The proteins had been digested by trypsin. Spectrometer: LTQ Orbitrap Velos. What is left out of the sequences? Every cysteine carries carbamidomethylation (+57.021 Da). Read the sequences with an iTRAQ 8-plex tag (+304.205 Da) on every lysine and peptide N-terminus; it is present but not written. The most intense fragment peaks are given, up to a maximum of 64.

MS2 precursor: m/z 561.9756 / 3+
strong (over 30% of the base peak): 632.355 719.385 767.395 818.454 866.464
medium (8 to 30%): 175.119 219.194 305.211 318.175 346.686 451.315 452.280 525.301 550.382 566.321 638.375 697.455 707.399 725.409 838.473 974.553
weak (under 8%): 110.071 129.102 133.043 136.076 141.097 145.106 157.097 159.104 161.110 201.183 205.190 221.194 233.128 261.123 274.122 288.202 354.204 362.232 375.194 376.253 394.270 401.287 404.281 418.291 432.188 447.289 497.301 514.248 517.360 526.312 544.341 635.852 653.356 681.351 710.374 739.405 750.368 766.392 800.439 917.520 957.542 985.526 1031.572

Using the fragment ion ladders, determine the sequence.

The precursor m/z of 561.9756 at charge 3+ translates to a neutral mass of 1682.905 Da.

With water plus a proton (19.018) as the starting point, the y ladder from the C-terminus reads:
y1 175.119: +156.101 = R
y2 288.202: +113.083 = L/I
y3 401.287: +113.085 = L/I
y5 632.355: +231.068 = a gap consistent with A + C(+57.02)
y6 719.385: +87.030 = S
y7 818.454: +99.069 = V
y8 917.520: +99.066 = V
y9 974.553: +57.033 = G
y10 1031.572: +57.019 = G
The gap from the last y ion to the whole peptide (MH+) is 652.34, which corresponds to a gap of unknown composition

b ions, from the N-terminus, starting at a proton (1.007):
b1 452.280: +451.273 = F with the terminal +304.21
b2 566.321: +114.041 = N
b3 653.356: +87.035 = S
b4 710.374: +57.018 = G
b5 767.395: +57.021 = G
b6 866.464: +99.069 = V

So far the sequence reads FNSGGVVS{231.068}LLR, with masses in place of the unread parts. L = Leu or Ile.

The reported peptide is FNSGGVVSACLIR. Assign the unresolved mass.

Gap 231.068 -> AC(cam) (231.068)
Calculated mass 1682.908 Da; observed 1682.905 Da.

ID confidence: 0.99
What each peak is: y1 at 175.119; y2 at 288.202; y3 at 401.287; y5 at 632.355; y6 at 719.385; y7 at 818.454; y8 at 917.520; y9 at 974.553; y10 at 1031.572; b1 at 452.280; b2 at 566.321; b3 at 653.356; b4 at 710.374; b5 at 767.395; b6 at 866.464; y7-H2O at 800.439; b5-NH3 at 750.368; a5 at 739.405; a6 at 838.473; internal-GV-CO at 129.102; internal-GV at 157.097; internal-CL at 274.122; internal-SACL at 432.188; imm C(cam) at 133.043; intact tag at 305.211